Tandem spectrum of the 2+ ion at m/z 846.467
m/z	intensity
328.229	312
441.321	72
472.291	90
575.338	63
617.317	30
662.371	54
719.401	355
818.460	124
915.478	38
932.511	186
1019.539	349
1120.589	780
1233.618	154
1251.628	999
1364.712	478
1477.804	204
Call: TLLIMTSNVGSSVIEK
How sure: 99%
Modified residues: none
Elemental formula: C73H130N18O25S
Bond coverage: 10 of 15
Stretches of unproven order: T1-L2, S12-K16
Peak assignments:
y12 1251.628
y11 1120.589
y13 1364.712
y7 719.401
y10 1019.539
b3 328.229
y14 1477.804
y9 932.511
y12-H2O 1233.618
y8 818.460
y5 575.338
y6 662.371
y9-NH3 915.478
y12-H2O²⁺ 617.317

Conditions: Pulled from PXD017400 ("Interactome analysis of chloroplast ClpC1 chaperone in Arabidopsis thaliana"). Sample source (organism): Arabidopsis thaliana. Experimental condition: material: rosette leaf, StrepTactin affinity eluate. Protease: trypsin. Instrument of acquisition: Q Exactive.